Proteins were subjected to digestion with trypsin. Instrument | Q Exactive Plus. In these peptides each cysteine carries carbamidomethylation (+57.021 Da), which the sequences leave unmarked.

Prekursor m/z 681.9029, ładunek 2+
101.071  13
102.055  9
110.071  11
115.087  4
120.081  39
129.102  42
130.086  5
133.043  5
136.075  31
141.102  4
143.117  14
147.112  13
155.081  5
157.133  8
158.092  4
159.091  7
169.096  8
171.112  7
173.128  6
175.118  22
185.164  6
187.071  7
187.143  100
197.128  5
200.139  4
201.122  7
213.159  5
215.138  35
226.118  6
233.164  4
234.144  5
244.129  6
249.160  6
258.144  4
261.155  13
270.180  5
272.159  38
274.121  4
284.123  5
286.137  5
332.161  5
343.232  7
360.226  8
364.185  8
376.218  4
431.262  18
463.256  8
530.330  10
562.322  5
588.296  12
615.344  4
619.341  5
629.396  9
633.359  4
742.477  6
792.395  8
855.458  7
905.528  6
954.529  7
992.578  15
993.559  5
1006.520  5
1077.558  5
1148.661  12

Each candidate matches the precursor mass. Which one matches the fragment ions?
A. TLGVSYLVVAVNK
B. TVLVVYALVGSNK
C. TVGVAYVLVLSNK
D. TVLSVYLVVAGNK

A: TLGVSYLVVAVNK. Compare the matched b and y ions: 12 for A, 3 for B, 4 for C and 3 for D.

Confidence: 0.99
Peak identities: y1 at 147.112, y2 at 261.155, y3 at 360.226, y4 at 431.262, y5 at 530.330, y6 at 629.396, y7 at 742.477, y8 at 905.528, y9 at 992.578, y11 at 1148.661, b2 at 215.138, b3 at 272.159, y1-H2O at 129.102, y1-NH3 at 130.086, y2-NH3 at 244.129, b2-H2O at 197.128, a2 at 187.143, int(LG-CO) at 143.117, int(LG) at 171.112, int(LV-CO) at 185.164, int(LV) at 213.159, int(LGV) at 270.180, int(SYL) at 364.185, int(VSYL) at 463.256, Imm-Y at 136.075